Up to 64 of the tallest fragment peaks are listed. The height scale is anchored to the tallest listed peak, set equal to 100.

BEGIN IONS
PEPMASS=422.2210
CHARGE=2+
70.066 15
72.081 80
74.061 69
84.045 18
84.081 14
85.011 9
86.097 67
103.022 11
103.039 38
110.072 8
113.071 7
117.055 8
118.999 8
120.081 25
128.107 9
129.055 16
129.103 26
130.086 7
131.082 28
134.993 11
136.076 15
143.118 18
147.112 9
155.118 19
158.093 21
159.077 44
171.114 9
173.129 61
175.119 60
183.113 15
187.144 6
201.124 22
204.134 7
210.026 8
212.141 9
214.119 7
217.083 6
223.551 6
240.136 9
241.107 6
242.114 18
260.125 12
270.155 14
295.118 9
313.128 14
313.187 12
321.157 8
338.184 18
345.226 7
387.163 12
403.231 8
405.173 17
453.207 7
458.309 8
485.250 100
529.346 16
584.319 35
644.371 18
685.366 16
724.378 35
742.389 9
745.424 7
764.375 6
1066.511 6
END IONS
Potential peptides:
1. TGTVFYR: confident, 99%
Calculated monoisotopic mass: 842.4287 Da
Intensity explained: 55%
Bonds covered: 6 of 6
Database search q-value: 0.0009
From protein: Alpha-1,3-mannosyltransferase MNN1 (MNN1, P39106)
Location: 451-457
Species: Saccharomyces cerevisiae
Neutral mass: 842.427 Da
Order taken from the database: none
Interpreted peaks: 175.119 (y1), 338.184 (y2), 485.250 (y3), 584.319 (y4), 685.366 (y5), 742.389 (y6), 159.077 (b2), 260.125 (b3), 158.093 (y1-NH3), 321.157 (y2-NH3), 724.378 (y6-H2O), 242.114 (b3-H2O), 74.061 (a1), 131.082 (a2), 173.129 (int. TV-CO), 183.113 (int. TV-H2O), 201.124 (int. TV), 72.081 (V immonium), 120.081 (F immonium), 136.076 (Y immonium)

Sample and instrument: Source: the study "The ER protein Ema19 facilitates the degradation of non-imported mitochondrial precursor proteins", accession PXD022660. Species in the dataset: Chlamydomonas reinhardtii and Saccharomyces cerevisiae. Sample conditions: material: cell lysate; medium: full medium with 2% glucose; extract: GFP-Trap co-immunoprecipitation, on-bead tryptic digest. Proteins were proteolysed with trypsin. The experiment used Q Exactive HF as its mass spectrometer. Fragment m/z values are singly charged equivalents where a charge could be assigned, and as recorded otherwise.